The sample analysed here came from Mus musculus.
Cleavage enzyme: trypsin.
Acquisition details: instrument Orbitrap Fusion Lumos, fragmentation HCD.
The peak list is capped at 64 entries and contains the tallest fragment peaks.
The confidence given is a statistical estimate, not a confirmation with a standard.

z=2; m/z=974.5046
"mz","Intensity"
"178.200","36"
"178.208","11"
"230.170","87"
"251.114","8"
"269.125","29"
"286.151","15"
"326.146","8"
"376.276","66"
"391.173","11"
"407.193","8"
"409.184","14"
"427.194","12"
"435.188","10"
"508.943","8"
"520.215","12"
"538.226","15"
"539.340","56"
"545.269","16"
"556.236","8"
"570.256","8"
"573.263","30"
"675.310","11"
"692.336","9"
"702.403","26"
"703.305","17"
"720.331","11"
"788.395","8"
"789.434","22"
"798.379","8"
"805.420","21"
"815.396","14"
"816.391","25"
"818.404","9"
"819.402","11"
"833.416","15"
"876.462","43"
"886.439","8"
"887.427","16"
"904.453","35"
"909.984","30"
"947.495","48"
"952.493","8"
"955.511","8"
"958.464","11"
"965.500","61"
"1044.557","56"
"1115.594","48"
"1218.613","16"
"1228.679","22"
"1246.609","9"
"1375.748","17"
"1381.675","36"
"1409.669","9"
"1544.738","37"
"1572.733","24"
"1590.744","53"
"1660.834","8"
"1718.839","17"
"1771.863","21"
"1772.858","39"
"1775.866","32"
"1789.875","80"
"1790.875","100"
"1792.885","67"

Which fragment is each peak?
376.28 = y1+, 539.34 = y2+, 702.40 = y3+, 789.43 = y4+, 876.46 = y5+, 1044.56 = y7+, 1115.59 = y8+, 1228.68 = y9+, 1375.75 = y10+, 909.98 = y14++, 286.15 = b2+, 573.26 = b5+, 720.33 = b6+, 833.42 = b7+, 904.45 = b8+, 1246.61 = b12+, 1409.67 = b13+, 1572.73 = b14+, 955.51 = y6-H2O+, 269.13 = b2-NH3+, 326.15 = b3-NH3+, 427.19 = b4-NH3+, 556.24 = b5-NH3+, 703.31 = b6-NH3+, 816.39 = b7-NH3+, 886.44 = b8-H2O+, 887.43 = b8-NH3+, 958.46 = b9-NH3+, 545.27 = a5+, 692.34 = a6+, 805.42 = a7+, 1218.61 = a12+, 1381.68 = a13+, 1544.74 = a14+, 965.50 = precursor-H2O++, 435.19 = internal GTEF, 230.17 = cleaved tag

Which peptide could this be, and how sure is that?
ERGTEFLAAPSSYYK[TMT6plex]
Conf.: very strong
Not ruled out: none found